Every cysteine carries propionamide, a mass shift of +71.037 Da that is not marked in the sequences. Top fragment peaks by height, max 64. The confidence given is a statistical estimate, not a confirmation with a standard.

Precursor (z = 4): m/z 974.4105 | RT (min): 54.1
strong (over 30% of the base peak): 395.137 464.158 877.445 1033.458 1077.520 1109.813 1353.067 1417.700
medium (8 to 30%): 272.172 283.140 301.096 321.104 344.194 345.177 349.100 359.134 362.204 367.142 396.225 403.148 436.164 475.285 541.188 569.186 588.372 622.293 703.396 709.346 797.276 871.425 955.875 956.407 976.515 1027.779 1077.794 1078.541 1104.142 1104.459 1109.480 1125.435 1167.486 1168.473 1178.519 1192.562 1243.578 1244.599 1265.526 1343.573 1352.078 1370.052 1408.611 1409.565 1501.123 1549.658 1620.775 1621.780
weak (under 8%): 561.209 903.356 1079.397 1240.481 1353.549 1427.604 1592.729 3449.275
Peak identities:
395.137	b3
1033.458	y25+++
1109.813	y27+++ 13C
877.445	y7
1417.700	y12
569.186	b4
367.142	a3
588.372	y5
1352.078	y21++
362.204	y3
321.104	int. CC-CO
541.188	a4
349.100	int. CC
1109.480	y27+++
403.148	int. CPM
283.140	int. PNA
1549.658	y25++
709.346	y12++
345.177	y3-NH3
475.285	y4
703.396	y6
976.515	y8
1167.486	y28+++
797.276	b6
396.225	int. PNAI
344.194	y3-H2O
1409.565	b22++
1343.573	y21-NH3++
1408.611	y22++
1079.397	b9
Candidate peptides:
1. YGCCPMPNAICCSDHLHCCPQDTVCDLIQSK [highly likely]
PTMs: only the fixed ones; Theoretical neutral mass: 3893.6254 Da; Share of listed intensity explained: 60%; Bonds covered: 13 of 30; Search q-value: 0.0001; Protein: Progranulin (Grn, P28798); Organism: Mus musculus; Measured neutral mass: 3893.613 Da

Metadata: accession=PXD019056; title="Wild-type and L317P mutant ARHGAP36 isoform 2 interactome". Sample from Mus musculus. NIH-3T3 cells expressing LAP-tagged ARHGAP36 (24 h post-transduction) lysed; anti-GFP capture, PreScission elution, S-protein agarose purification; on-bead DTT/acrylamide reduction-alkylation and Trypsin/LysC digestion; nanoLC-MS/MS (Q Exactive HF-X or Orbitrap Fusion), Byonic search, spectral counting. The sample: strain: NIH-3T3; material: fibroblast cells; treatment: retroviral transduction of ARHGAP36-LAP; time: 24 hours after transduction; medium: DMEM with 10% calf serum; extract: LAP tandem affinity purification (anti-GFP and S-protein beads), on-bead digest. The proteins underwent trypsin digestion.